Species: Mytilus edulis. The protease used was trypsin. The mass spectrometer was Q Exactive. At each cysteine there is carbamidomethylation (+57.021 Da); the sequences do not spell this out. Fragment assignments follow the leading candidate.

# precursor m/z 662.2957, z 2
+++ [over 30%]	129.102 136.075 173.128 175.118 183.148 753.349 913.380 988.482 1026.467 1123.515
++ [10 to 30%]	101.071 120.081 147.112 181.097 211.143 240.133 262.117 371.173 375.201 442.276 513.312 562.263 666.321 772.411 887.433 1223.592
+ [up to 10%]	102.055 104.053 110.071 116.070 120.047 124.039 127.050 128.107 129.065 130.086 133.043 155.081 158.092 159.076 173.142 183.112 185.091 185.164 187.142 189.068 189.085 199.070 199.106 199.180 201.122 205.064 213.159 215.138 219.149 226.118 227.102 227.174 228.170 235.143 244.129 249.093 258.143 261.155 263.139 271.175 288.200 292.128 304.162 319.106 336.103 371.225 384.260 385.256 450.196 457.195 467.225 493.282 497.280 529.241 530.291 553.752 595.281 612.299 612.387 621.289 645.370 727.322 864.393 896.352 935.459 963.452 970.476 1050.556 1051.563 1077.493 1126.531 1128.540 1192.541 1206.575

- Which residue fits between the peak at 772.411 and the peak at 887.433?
  For a gap of 115.022, the match is aspartate (D), with residue mass 115.027.

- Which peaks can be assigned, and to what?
  175.118 (y1), 288.200 (y2), 385.256 (y3), 442.276 (y4), 513.312 (y5), 772.411 (y7), 887.433 (y8), 988.482 (y9), 1192.541 (y11), 189.068 (b2), 336.103 (b3), 158.092 (y1-NH3), 271.175 (y2-NH3), 970.476 (y9-H2O), 1128.540 (y11-CH4SO), 226.118 (int AGP), 104.053 (imm M), 133.043 (imm C(cam))

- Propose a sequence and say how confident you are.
  1. MGM[Oxidation]TDCVAGPIR | 95%
Looks chimeric with: TVPLCSAQYER/2 at m/z 662.32, with 201.122 (b2), 304.162 (y2), 467.225 (y3), 595.281 (y4), 666.321 (y5), 753.349 (y6), 913.380 (y7), 1026.467 (y8), 1123.515 (y9)